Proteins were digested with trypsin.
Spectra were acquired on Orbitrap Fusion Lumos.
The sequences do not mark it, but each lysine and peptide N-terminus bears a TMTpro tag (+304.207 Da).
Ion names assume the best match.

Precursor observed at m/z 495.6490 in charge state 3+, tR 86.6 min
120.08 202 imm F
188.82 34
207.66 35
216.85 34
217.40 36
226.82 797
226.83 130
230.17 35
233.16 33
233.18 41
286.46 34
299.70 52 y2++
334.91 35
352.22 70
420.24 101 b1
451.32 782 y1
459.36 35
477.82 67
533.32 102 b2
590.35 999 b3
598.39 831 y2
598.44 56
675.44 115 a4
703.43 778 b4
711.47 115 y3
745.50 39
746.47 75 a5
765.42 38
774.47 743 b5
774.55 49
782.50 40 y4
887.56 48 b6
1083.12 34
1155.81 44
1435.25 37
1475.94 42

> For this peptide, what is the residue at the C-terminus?
That is lysine (K).

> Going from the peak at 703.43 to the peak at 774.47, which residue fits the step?
They sit 71.04 apart, and that matches alanine (A) (residue mass 71.04).

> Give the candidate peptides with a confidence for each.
{"DLGLALFK": 0.85, "DLGLAIFK": 0.15}

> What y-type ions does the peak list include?
y1, y2, y3 and y4.

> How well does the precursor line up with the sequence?
Expected m/z 495.6493; deviation -0.5 ppm.

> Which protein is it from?
Solute-binding protein family 3/N-terminal domain-containing protein (Bd1786, Q6MM58), residues 57 to 64.